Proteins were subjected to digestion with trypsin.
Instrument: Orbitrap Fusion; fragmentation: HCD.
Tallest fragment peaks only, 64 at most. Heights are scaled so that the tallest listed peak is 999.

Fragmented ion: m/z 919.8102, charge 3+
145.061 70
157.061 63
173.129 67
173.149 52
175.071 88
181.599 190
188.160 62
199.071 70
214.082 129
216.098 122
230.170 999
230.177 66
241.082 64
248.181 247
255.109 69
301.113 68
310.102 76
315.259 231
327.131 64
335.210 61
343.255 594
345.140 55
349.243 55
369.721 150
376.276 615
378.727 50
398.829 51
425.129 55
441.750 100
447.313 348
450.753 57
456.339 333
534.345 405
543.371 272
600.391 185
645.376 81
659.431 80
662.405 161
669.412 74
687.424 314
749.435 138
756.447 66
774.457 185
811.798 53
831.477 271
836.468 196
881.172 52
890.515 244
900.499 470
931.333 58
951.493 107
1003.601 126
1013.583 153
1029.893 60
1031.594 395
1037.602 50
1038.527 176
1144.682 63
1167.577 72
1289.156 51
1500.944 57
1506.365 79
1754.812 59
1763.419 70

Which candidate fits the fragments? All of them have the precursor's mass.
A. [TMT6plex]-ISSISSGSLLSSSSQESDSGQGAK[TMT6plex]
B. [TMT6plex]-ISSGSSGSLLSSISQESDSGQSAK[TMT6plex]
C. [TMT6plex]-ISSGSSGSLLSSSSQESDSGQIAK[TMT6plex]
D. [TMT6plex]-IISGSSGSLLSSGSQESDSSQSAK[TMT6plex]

The answer is D. For the b and y ions, the match counts are 3 for A, 5 for B, 3 for C and 18 for D.

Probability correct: 99%
Marked peaks:
376.276 → y1 +K[TMT6plex]
447.313 → y2 +A
534.345 → y3 +S
662.405 → y4 +Q
749.435 → y5 +S
836.468 → y6 +S
951.493 → y7 +D
1038.527 → y8 +S
1167.577 → y9 +E
343.255 → b1 +[TMT6plex]-I
456.339 → b2 +I
543.371 → b3 +S
600.391 → b4 +G
687.424 → b5 +S
774.457 → b6 +S
831.477 → b7 +G
1031.594 → b9 +SL
1144.682 → b10 +L
645.376 → y4-NH3
669.412 → b5-H2O
756.447 → b6-H2O
900.499 → b8-H2O
1013.583 → b9-H2O
315.259 → a1
659.431 → a5
1003.601 → a9
145.061 → internal SG
157.061 → internal SS-H2O
175.071 → internal SS
216.098 → internal SQ
327.131 → internal SQE-H2O
345.140 → internal SQE
230.170 → tag ion